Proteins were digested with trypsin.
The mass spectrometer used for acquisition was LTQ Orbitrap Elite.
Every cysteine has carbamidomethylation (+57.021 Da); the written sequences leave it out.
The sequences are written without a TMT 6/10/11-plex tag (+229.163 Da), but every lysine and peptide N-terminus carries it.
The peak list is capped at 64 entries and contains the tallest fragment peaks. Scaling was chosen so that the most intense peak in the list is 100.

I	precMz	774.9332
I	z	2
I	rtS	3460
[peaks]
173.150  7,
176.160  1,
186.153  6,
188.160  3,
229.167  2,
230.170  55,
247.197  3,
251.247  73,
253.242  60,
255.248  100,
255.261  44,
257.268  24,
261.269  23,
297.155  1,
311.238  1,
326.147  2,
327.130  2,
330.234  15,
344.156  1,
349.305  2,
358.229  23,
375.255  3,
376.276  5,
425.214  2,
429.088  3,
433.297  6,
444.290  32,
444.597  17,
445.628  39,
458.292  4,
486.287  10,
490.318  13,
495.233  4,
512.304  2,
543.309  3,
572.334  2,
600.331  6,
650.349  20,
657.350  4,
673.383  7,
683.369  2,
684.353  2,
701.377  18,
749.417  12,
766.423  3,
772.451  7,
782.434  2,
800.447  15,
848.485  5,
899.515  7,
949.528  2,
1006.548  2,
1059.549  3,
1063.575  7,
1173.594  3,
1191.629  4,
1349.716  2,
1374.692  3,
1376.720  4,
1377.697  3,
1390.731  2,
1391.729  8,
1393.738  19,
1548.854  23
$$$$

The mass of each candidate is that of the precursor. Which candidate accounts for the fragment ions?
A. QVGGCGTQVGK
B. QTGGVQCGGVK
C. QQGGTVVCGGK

Answer: C
b and y ion matches: 5 for A, 6 for B and 19 for C.

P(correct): 0.99
Fragment annotation: 230.170 tag ion, 358.229 b1, 1548.854 precursor, 650.349 y4, 701.377 b5, 330.234 a1, 800.447 b6, 490.318 y3, 749.417 y5, 486.287 b2, 673.383 a5, 1063.575 y9, 899.515 b7, 772.451 a6, 433.297 y2, 600.331 b4, 376.276 y1, 848.485 y6, 458.292 a2, 1191.629 y10, 543.309 b3, 1173.594 b10, 1059.549 b8, 766.423 precursor-NH3^2, 683.369 b5-H2O, 782.434 b6-H2O, 1006.548 y8, 684.353 b5-NH3, 572.334 a4, 949.528 y7, 344.156 int QGGT